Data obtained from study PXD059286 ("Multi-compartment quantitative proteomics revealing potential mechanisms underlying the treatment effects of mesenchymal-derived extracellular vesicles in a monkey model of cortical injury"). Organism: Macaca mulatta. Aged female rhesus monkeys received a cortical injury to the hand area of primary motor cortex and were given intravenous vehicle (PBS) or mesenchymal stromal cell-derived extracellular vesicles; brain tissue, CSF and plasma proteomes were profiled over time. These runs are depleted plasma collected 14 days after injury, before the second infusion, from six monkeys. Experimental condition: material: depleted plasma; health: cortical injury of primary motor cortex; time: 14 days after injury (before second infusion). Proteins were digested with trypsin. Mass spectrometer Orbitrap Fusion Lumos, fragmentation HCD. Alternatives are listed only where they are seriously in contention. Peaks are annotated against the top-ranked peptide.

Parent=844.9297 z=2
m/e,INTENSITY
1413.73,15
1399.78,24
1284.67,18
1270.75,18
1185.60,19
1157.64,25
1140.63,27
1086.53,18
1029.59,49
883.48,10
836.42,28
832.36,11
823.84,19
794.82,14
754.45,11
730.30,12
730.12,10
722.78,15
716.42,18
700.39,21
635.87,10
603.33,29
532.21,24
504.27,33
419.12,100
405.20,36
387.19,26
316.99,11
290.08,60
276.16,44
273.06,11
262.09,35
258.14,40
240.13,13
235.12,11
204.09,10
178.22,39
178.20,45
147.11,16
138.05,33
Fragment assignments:
m/z 147.11: y1
m/z 258.14: y2-H2O
m/z 262.09: a2
m/z 276.16: y2
m/z 290.08: b2
m/z 387.19: y3-H2O
m/z 405.20: y3
m/z 419.12: b3
m/z 504.27: y4
m/z 532.21: b4
m/z 603.33: y5
m/z 635.87: y11(2+)
m/z 700.39: y12(2+)
m/z 716.42: y6
m/z 836.42: parent-NH3(2+)
m/z 1029.59: y9
m/z 1086.53: b9
m/z 1140.63: y10-NH3
m/z 1157.64: y10
m/z 1185.60: b10
m/z 1270.75: y11
m/z 1284.67: b11
m/z 1399.78: y12
m/z 1413.73: b12
Proposed peptides:
1. C[+57.0215]EELQGQKLVVEEK (confident, 99%)
Mods: carbamidomethylation on C1 | Calculated monoisotopic mass: 1687.8451 Da | Mass error: -0.1 ppm | Bond coverage: 10 of 13 | Precursor neutral mass: 1687.845 Da | Order not shown by the fragments: C1-E2, G6-K8